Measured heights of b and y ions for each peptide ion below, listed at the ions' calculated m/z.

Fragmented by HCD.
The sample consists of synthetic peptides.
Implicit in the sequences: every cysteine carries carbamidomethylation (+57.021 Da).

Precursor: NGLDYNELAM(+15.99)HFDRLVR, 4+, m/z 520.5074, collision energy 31
-----
172.072[35] [b_2]
175.119[17] [y_1]
272.190[2] [y_4^2]
285.156[24] [b_3]
314.847[4] [y_7^3]
329.703[4] [y_5^2]
387.538[9] [y_9^3]
400.183[3] [b_4]
403.238[12] [y_6^2]
425.233[9] [y_10^3]
471.767[26] [y_7^2]
506.261[16] [y_12^3]
543.373[14] [y_4]
545.285[26] [y_8^2]
560.616[9] [y_13^3]
580.803[100] [y_9^2]
598.958[15] [y_14^3]
637.345[64] [y_10^2]
701.867[46] [y_11^2]
758.888[85] [y_12^2]
840.420[13] [y_13^2]
897.933[20] [y_14^2]
903.417[15] [b_15^2]
-----

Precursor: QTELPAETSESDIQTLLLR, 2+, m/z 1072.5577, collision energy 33
-----
175.119[15] [y_1]
230.114[74] [b_2]
288.203[14] [y_2]
359.156[100] [b_3]
401.287[20] [y_3]
472.240[26] [b_4]
514.371[10] [y_4]
615.419[21] [y_5]
640.330[2] [b_6]
743.477[24] [y_6]
769.373[4] [b_7]
836.941[50] [y_15^2]
856.561[45] [y_7]
893.483[13] [y_16^2]
971.588[16] [y_8]
1058.620[42] [y_9]
1187.663[23] [y_10]
1274.695[51] [y_11]
1375.743[59] [y_12]
1504.785[20] [y_13]
1575.822[13] [y_14]
1672.875[100] [y_15]
1785.959[4] [y_16]
-----

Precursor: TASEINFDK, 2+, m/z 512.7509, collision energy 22
-----
147.113[5] [y_1]
173.092[41] [b_2]
260.124[3] [b_3]
262.140[2] [y_2]
389.167[3] [b_4]
409.208[4] [y_3]
426.709[9] [y_7^2]
462.227[2] [y_8^2]
502.251[2] [b_5]
523.251[8] [y_4]
636.335[14] [y_5]
765.378[11] [y_6]
852.410[100] [y_7]
923.447[6] [y_8]
-----

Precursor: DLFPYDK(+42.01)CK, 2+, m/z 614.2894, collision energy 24
-----
229.118[37] [b_2]
376.187[11] [b_3]
426.700[51] [y_6^2]
477.249[2] [y_3]
500.234[50] [y_7^2]
592.276[3] [y_4]
755.339[6] [y_5]
852.392[100] [y_6]
999.460[11] [y_7]
-----

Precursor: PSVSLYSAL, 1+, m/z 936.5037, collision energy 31
-----
185.092[41] [b_2]
284.160[59] [b_3]
371.193[100] [b_4]
484.277[49] [b_5]
647.340[40] [b_6]
-----

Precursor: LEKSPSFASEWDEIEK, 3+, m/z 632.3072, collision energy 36
-----
147.113[23] [y_1]
243.134[32] [b_2]
276.155[33] [y_2]
371.229[4] [b_3]
389.239[28] [y_3]
395.211[4] [b_7^2]
458.261[18] [b_4]
518.282[36] [y_4]
633.309[59] [y_5]
642.346[18] [b_6]
789.414[18] [b_7]
819.388[100] [y_6]
948.431[31] [y_7]
1035.463[64] [y_8]
1106.500[20] [y_9]
-----

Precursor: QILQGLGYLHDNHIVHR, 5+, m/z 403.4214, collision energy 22
-----
175.119[4] [y_1]
242.150[12] [b_2]
262.669[2] [y_4^2]
312.178[4] [y_2]
331.198[1] [y_5^2]
343.178[3] [y_8^3]
355.234[9] [b_3]
380.872[9] [y_9^3]
388.220[6] [y_6^2]
411.246[16] [y_3]
435.227[6] [y_10^3]
445.733[5] [y_7^2]
454.234[100] [y_11^3]
491.928[10] [y_12^3]
510.936[18] [y_13^3]
514.263[20] [y_8^2]
524.330[5] [y_4]
540.314[12] [b_5]
570.805[17] [y_9^2]
652.336[3] [y_10^2]
680.847[20] [y_11^2]
890.459[1] [y_7]
-----

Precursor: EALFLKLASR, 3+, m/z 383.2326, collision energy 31
-----
175.119[10] [y_1]
201.087[4] [b_2]
262.151[15] [y_2]
287.687[37] [y_5^2]
333.188[53] [y_3]
344.229[24] [y_6^2]
417.763[58] [y_7^2]
446.272[100] [y_4]
474.305[15] [y_8^2]
509.824[4] [y_9^2]
574.367[65] [y_5]
687.451[26] [y_6]
834.520[4] [y_7]
-----

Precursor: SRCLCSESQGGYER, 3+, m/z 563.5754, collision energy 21
-----
175.119[4] [y_1]
244.140[3] [b_2]
291.138[3] [y_5^2]
304.162[4] [y_2]
339.147[10] [b_5^2]
355.167[9] [y_6^2]
382.663[6] [b_6^2]
398.683[23] [y_7^2]
447.184[29] [b_7^2]
463.204[1] [y_8^2]
467.225[5] [y_3]
490.700[25] [b_8^2]
506.720[5] [y_9^2]
517.255[12] [b_4]
524.246[18] [y_4]
554.729[26] [b_9^2]
581.268[100] [y_5]
583.240[14] [b_10^2]
586.735[6] [y_10^2]
611.751[1] [b_11^2]
677.286[21] [b_5]
709.326[29] [y_6]
764.318[9] [b_6]
796.358[39] [y_7]
893.360[29] [b_7]
925.401[4] [y_8]
980.392[9] [b_8]
1012.433[7] [y_9]
-----

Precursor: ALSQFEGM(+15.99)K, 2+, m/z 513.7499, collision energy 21
-----
147.113[4] [y_1]
185.128[47] [b_2]
272.160[9] [b_3]
351.170[8] [y_3]
378.173[2] [y_6^2]
400.219[4] [b_4]
421.689[56] [y_7^2]
478.231[11] [y_8^2]
480.212[9] [y_4]
627.281[26] [y_5]
676.330[4] [b_6]
755.339[12] [y_6]
842.371[100] [y_7]
880.387[2] [b_8]
-----

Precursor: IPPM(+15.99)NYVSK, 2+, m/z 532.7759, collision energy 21
-----
211.144[19] [b_2]
427.707[10] [y_7^2]
476.234[100] [y_8^2]
854.408[48] [y_7]
951.460[3] [y_8]
-----

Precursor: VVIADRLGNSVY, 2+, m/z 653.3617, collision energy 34
-----
182.081[44] [y_1]
199.144[100] [b_2]
281.150[11] [y_2]
312.228[10] [b_3]
383.265[3] [b_4]
513.291[2] [b_10^2]
654.393[9] [b_6]
767.477[3] [b_7]
808.431[13] [y_7]
824.499[5] [b_8]
923.458[16] [y_8]
938.542[11] [b_9]
994.495[50] [y_9]
1025.574[30] [b_10]
1107.579[77] [y_10]
1124.642[6] [b_11]
1206.648[7] [y_11]
-----